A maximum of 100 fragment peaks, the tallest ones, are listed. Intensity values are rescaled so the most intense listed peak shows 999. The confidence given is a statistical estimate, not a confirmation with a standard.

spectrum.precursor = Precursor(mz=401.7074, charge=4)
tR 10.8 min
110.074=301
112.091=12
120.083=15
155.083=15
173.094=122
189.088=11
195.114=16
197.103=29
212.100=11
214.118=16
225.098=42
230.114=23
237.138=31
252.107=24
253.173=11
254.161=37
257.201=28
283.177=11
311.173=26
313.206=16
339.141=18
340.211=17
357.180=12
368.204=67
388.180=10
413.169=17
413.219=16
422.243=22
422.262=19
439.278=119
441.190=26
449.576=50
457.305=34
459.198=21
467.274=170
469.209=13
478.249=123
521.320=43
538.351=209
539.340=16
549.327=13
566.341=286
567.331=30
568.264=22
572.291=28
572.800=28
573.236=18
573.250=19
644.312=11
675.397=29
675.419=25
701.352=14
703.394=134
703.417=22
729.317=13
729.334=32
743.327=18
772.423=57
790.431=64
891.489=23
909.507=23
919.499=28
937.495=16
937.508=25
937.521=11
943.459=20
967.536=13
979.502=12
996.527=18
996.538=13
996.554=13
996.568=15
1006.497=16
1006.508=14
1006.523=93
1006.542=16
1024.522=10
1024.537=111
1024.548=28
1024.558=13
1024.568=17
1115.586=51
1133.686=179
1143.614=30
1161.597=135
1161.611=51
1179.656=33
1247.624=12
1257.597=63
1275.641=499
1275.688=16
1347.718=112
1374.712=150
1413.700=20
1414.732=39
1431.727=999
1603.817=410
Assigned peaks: y(2) +PG 173.094 | y(3) +G 230.114 | b(2) +RP 254.161 | b(4) +GG 368.204 | b(5) +V 467.274 | b(6) +V 566.341 | b(7) +H 703.394 | b(8) +S 790.431 | b(9) +F 937.495 | b(10) +S 1024.537 | b(11) +H 1161.597 | b(12) +N 1275.641 | b(13) +V 1374.712 | b(14) +G 1431.727 | y(2)-H2O 155.083 | y(4)-H2O 311.173 | b(2)-NH3 237.138 | b(8)-H2O 772.423 | b(9)-H2O 919.499 | b(10)-H2O 1006.523 | b(11)-H2O 2+ 572.291 | b(14)-H2O 1413.700 | a(4) 340.211 | a(5) 439.278 | a(6) 538.351 | a(9) 909.507 | a(10) 996.538 | p 1603.817 | int. HS-CO 197.103 | int. NV 214.118 | int. HS 225.098 | int. SHN 339.141 | int. HSFS 459.198 | imm. H 110.074 | imm. F 120.083
Proposed sequence: RPGGVVHSFSHNVGPG, 99%
Modified residues: none
Chemical formula: C70H106N24O20
Theoretical neutral mass: 1602.8015 Da
Bond coverage: 12 of 15
Species: Homo sapiens

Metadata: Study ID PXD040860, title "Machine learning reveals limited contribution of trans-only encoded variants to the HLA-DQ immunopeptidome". The sample material stems from Homo sapiens. Recorded for this sample: run type: fraction series; strain: IHW09100; material: HLA-homozygous B lymphoblastoid cells; medium: RPMI with 15% fetal bovine serum and sodium pyruvate; extract: HLA-DQ-bound peptides (SPVL3 antibody affinity eluate); fraction: RP-HPLC fraction 17. Take into account that no protease digestion was applied to these peptides. Measurements were performed with TripleTOF 5600 as the instrument.